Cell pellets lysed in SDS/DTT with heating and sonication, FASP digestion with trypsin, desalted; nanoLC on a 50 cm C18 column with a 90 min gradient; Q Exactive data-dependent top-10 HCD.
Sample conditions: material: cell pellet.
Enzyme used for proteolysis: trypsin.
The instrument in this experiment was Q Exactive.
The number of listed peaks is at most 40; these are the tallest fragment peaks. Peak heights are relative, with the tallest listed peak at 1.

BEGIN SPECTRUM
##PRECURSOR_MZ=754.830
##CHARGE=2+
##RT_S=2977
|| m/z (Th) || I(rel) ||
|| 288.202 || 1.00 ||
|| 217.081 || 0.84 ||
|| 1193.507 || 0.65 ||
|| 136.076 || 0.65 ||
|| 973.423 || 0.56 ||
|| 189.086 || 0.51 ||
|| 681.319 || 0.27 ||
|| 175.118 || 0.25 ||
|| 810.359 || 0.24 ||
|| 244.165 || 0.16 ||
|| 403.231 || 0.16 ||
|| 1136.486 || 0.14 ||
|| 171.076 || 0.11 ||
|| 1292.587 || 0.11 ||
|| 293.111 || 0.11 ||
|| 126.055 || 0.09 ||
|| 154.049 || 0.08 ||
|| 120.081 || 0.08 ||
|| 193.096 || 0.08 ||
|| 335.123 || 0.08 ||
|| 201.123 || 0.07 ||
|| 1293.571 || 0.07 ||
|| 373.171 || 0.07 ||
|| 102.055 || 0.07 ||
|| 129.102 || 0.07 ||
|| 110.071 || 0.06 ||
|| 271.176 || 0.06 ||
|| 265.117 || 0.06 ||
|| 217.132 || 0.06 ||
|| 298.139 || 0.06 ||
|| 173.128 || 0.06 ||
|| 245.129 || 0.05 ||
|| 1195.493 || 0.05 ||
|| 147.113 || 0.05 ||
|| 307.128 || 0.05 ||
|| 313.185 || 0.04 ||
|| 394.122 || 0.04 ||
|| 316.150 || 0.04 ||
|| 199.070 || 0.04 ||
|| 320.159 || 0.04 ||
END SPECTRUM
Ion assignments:
175.12	y_1+ +R
288.20	y_2+ +I
403.23	y_3+ +D
681.32	y_5+ +YD
810.36	y_6+ +E
973.42	y_7+ +Y
1136.49	y_8+ +Y
1193.51	y_9+ +G
1292.59	y_10+ +V
217.08	b_2+ +SE
316.15	b_3+ +V
373.17	b_4+ +G
271.18	y_2-NH3+
199.07	b_2-H2O+
298.14	b_3-H2O+
189.09	a_2+
265.12	internal YE-CO
293.11	internal YE
320.16	internal VGY
394.12	internal YDD
102.06	E immonium
136.08	Y immonium
Best hit: SEVGYYEYDDIR, 99%
Elemental formula: C67H93N15O25; Bond coverage: 9 of 11; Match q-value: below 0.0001; Precursor neutral mass: 1507.645 Da; Residues the ladder does not order: S1-E2, Y8-D9